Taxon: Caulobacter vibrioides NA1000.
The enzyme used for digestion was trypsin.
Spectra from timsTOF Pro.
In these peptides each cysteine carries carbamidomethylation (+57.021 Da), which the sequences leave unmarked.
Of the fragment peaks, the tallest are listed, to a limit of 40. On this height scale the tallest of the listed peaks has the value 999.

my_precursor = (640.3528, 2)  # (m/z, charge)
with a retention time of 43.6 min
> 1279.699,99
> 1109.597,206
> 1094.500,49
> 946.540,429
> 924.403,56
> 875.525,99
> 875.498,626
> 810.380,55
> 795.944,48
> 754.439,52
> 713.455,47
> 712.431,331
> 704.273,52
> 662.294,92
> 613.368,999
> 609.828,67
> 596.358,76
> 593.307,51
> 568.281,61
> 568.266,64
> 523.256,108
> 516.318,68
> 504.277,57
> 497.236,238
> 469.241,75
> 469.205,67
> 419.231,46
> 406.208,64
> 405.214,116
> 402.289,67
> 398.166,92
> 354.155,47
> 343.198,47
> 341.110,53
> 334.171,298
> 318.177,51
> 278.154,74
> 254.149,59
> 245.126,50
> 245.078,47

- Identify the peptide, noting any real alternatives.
  1) AVYAYVPDIIR	confident

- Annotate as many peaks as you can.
  b3 (334.171), b4 (405.214), y4 (516.318), b5 (568.281), y5 (613.368), y6 (712.431), y7 (875.498), y8 (946.540), y9 (1109.597), precursor (1279.699)

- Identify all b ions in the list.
  b3, b4 and b5.